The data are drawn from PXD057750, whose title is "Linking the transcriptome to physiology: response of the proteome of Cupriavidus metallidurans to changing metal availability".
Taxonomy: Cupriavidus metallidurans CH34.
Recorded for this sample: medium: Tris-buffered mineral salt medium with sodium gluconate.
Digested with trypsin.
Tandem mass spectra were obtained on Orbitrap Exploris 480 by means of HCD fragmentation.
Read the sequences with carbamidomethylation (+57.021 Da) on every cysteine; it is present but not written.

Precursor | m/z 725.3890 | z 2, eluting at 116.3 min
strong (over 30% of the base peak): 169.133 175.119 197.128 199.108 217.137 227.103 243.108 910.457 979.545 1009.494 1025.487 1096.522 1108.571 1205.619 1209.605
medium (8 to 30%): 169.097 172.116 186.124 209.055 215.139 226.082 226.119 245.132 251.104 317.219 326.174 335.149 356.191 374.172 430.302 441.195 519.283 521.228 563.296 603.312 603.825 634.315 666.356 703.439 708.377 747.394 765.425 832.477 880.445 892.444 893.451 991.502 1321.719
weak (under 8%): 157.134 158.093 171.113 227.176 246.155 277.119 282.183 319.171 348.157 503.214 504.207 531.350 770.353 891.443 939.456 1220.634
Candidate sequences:
* MLPEFETATLGLK | high
Modifications: none | Molecular formula: C66H108N14O20S | Calculated mass: 1448.7585 Da | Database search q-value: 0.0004 | Protein match: Trigger factor (tig, Q1LM61)
Explained peaks: y3 (317.219), y4 (430.302), y5 (531.350), y7 (703.439), y8 (832.477), y9 (979.545), b2 (245.132), a2 (217.137), int. PEF (374.172), int. PEFE (503.214)